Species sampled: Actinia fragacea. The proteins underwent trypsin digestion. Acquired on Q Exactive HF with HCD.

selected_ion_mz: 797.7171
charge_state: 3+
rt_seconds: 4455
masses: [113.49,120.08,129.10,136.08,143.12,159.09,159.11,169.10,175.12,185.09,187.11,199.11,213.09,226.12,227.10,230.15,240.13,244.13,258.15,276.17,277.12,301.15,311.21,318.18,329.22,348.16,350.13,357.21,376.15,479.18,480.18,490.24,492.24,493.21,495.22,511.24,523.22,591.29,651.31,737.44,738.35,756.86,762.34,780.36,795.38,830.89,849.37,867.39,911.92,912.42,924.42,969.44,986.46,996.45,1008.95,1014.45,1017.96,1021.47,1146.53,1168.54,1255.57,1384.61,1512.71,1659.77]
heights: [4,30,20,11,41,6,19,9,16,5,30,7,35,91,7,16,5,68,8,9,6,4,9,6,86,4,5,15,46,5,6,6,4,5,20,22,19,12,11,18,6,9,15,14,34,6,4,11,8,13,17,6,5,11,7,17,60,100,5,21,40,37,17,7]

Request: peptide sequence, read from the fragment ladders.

The precursor ion at m/z 797.7171 carries charge 3+, so its neutral mass is 2390.129 Da.

Starting from water plus a proton (19.018), the y series reads from the C-terminus:
y1 175.12: +156.10 = R
y3 490.24: +315.12 = tentatively E + W, order unknown
y4 591.29: +101.05 = T
y5 738.35: +147.06 = F
y6 795.38: +57.03 = G
y7 924.42: +129.04 = E
y8 1021.47: +97.05 = P
y9 1168.54: +147.07 = F
y10 1255.57: +87.03 = S
y11 1384.61: +129.04 = E
y12 1512.71: +128.10 = K
y13 1659.77: +147.06 = F
Intact peptide (MH+) less the final y ion: 731.37 = a stretch of undetermined residues

b ions, from the N-terminus, starting at a proton (1.007):
b2 187.11: +186.10 = tentatively S + V, order unknown
b3 244.13: +57.02 = G
b4 357.21: +113.08 = L/I

Between the cleavages of b 357.21 and y 1659.77, by the precursor mass: 375.16 = a stretch of undetermined residues

Result: <186.10>GL<375.16>FKESFPEGFT<315.12>R, incomplete where a mass is shown. Each L may be isoleucine.

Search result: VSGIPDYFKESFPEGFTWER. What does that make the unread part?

VS accounts for the 186.10 gap (calc. 186.100).
PDY accounts for the 375.16 gap (calc. 375.143).
WE accounts for the 315.12 gap (calc. 315.122).
Its calculated mass is 2390.122 Da, and the precursor gives 2390.129.

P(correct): 99%
Peak labels:
  120.08 imm(F)
  136.08 imm(Y)
  159.09 imm(W)
  159.11 a2
  169.10 b2-18
  175.12 y1
  185.09 internal-PD-28
  187.11 b2
  199.11 internal-PE-28
  213.09 internal-PD
  226.12 b3-18
  227.10 internal-PE
  230.15 internal-KE-28
  240.13 internal-KE-18
  244.13 b3
  258.15 internal-KE
  276.17 internal-FK
  329.22 a4
  357.21 b4
  376.15 internal-PDY
  490.24 y3
  492.24 internal-FKES
  511.24 y8^2
  523.22 internal-PDYF
  591.29 y4
  651.31 internal-PDYFK
  738.35 y5
  756.86 y12^2
  780.36 internal-PDYFKE
  795.38 y6
  911.92 y14^2
  912.42 y14^2+i
  924.42 y7
  969.44 y15^2
  1008.95 y16-18^2
  1017.96 y16^2
  1021.47 y8
  1146.53 y19^2
  1168.54 y9
  1255.57 y10
  1384.61 y11
  1512.71 y12
  1659.77 y13